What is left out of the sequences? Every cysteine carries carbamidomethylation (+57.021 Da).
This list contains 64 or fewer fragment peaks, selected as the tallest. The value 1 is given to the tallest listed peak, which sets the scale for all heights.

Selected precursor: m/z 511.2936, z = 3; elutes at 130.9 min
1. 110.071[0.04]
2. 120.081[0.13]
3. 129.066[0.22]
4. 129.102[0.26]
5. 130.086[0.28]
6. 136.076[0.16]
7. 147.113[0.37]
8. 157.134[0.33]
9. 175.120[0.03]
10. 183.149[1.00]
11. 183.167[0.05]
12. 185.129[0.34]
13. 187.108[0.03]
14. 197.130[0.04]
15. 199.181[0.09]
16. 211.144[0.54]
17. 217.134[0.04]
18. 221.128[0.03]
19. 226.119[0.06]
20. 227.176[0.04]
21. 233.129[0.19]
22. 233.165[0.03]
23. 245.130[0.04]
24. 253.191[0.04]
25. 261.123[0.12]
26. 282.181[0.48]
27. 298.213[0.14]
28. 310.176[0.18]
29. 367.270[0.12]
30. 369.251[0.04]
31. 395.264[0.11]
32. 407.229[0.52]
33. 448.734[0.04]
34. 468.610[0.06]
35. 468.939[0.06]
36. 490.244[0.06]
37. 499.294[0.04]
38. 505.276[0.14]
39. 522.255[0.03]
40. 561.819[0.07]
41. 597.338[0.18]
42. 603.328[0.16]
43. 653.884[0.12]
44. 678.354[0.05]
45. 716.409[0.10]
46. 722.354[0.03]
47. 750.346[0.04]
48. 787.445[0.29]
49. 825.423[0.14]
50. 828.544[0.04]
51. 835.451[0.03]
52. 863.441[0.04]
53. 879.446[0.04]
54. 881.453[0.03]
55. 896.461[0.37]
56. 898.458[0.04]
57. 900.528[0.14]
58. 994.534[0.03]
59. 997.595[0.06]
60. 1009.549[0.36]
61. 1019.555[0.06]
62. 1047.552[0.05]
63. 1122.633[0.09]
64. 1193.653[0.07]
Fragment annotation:
m/z 120.081: immonium F
m/z 129.066: b2
m/z 129.102: y1-H2O
m/z 130.086: y1-NH3
m/z 136.076: immonium Y
m/z 147.113: y1
m/z 157.134: LA-CO internal
m/z 183.149: PL-CO internal
m/z 185.129: LA internal
m/z 199.181: II-CO internal
m/z 211.144: PL internal
m/z 226.119: b3
m/z 227.176: II internal
m/z 233.129: PY-CO internal
m/z 261.123: PY internal
m/z 282.181: APL internal
m/z 298.213: LAI internal
m/z 310.176: y2
m/z 369.251: AIIA internal
m/z 395.264: PLAI internal
m/z 407.229: y3
m/z 448.734: y7++
m/z 490.244: AFRD internal
m/z 505.276: y8++
m/z 522.255: y4
m/z 561.819: y9++
m/z 597.338: y10++
m/z 653.884: y11++
m/z 678.354: y5
m/z 825.423: y6
m/z 896.461: y7
m/z 1009.549: y8
m/z 1122.633: y9
Sequence: GAPLAIIAFRDPYK (0.99)
Modifications: none; Theoretical neutral mass: 1530.8558 Da; Share of listed intensity explained: 79%; Bonds covered: 12 of 13; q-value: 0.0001; Protein: Large ribosomal subunit protein uL2 (rpl-8, Q9XVF7); Taxon: Caenorhabditis elegans; Stretches of unproven order: G1-A2

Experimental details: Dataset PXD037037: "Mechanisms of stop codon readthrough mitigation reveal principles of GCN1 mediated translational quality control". The study covers Caenorhabditis elegans and Homo sapiens. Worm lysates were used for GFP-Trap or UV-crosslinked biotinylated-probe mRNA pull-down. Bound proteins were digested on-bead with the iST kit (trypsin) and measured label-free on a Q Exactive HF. Protease used: trypsin. Instrument used: Q Exactive HF. Fragmentation used: HCD.